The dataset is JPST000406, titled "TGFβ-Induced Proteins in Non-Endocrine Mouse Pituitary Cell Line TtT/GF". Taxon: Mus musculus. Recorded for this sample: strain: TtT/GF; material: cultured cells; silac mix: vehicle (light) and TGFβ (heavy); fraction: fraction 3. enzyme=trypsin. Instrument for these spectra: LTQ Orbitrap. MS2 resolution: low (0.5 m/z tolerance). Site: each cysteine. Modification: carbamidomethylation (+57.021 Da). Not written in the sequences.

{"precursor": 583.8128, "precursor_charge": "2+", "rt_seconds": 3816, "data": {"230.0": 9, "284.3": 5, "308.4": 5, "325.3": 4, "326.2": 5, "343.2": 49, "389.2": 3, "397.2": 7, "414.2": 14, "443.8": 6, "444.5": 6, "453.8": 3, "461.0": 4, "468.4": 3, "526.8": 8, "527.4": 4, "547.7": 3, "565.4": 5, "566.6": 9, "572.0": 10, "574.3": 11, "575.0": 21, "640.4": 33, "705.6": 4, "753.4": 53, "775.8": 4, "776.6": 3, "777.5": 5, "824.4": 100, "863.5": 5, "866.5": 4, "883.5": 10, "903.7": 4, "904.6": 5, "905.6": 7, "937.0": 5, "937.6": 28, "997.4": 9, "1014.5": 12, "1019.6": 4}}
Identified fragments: 284.3: y2 | 640.4: y5 | 753.4: y6 | 824.4: y7 | 937.6: y8 | 526.8: y9^2 | 230.0: b2 | 343.2: b3 | 414.2: b4 | 527.4: b5 | 883.5: b8 | 1014.5: b9 | 325.3: b3-H2O | 326.2: b3-NH3 | 866.5: b8-NH3 | 997.4: b9-NH3 | 575.0: prec-H2O^2
Proposed sequence: NDIAINELMK[Label:13C(6)] [near certain]
Calculated monoisotopic mass: 1165.6108 Da | Backbone bonds with an ion: 7 of 9 | From protein: 26S proteasome non-ATPase regulatory subunit 7 (Psmd7, P26516) | Residues: 104-113 | Species: Mus musculus | Observed mass: 1165.611 Da